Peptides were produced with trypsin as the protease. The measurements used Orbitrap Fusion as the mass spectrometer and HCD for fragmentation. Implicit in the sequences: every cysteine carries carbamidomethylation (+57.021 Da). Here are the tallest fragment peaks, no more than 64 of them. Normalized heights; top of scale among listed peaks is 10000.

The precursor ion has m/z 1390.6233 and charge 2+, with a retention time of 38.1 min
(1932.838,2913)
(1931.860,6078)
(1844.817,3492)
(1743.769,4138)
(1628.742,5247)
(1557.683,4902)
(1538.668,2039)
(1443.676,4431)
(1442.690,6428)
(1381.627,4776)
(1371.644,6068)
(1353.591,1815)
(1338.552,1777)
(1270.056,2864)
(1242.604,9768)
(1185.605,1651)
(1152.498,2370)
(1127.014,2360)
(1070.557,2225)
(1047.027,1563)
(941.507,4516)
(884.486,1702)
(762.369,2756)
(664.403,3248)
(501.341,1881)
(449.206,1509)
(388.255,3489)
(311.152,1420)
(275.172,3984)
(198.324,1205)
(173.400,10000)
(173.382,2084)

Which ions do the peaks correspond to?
{"y3": 275.17, "y4": 388.26, "y5": 501.34, "y6": 664.40, "y8": 884.49, "y9": 941.51, "y10": 1070.56, "y12": 1242.60, "y13": 1371.64, "y14": 1442.69, "y15": 1557.68, "y16": 1628.74, "y17": 1743.77, "y18": 1844.82, "y19": 1931.86, "y22 2+": 1127.01, "b7": 762.37, "b11": 1152.50, "b13": 1338.55, "b15": 1538.67, "parent-H2O 2+": 1381.63, "internal N[Deamidated]GLY": 449.21}

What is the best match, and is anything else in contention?
LEN[Deamidated]GLYASSTDADAEGDEGGYYLLGAK, fairly confident, 90%